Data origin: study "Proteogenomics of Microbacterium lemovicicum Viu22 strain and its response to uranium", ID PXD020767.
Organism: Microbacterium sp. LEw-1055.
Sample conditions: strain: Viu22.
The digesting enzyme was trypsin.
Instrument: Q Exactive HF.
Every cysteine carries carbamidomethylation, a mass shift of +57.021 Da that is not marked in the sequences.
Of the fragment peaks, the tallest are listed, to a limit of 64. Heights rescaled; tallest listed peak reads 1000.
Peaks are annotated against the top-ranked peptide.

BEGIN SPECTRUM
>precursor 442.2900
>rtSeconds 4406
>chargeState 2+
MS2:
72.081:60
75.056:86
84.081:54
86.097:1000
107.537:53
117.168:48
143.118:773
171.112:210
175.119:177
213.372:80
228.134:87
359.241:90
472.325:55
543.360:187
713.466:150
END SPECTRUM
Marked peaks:
175.119	y1 +R
359.241	y3 +AL
472.325	y4 +I
543.360	y5 +A
713.466	y7 +GL
171.112	b2 +GI
228.134	b3 +G
143.118	a2
86.097	imm. L/I
Sequences that fit:
* GIGLAIALR (0.99)
Modifications: none
Calculated monoisotopic mass: 882.5651 Da
Precursor mass error: +0.4 ppm
Explained intensity: 88%
Bonds covered: 6 of 8
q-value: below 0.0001
Measured neutral mass: 882.565 Da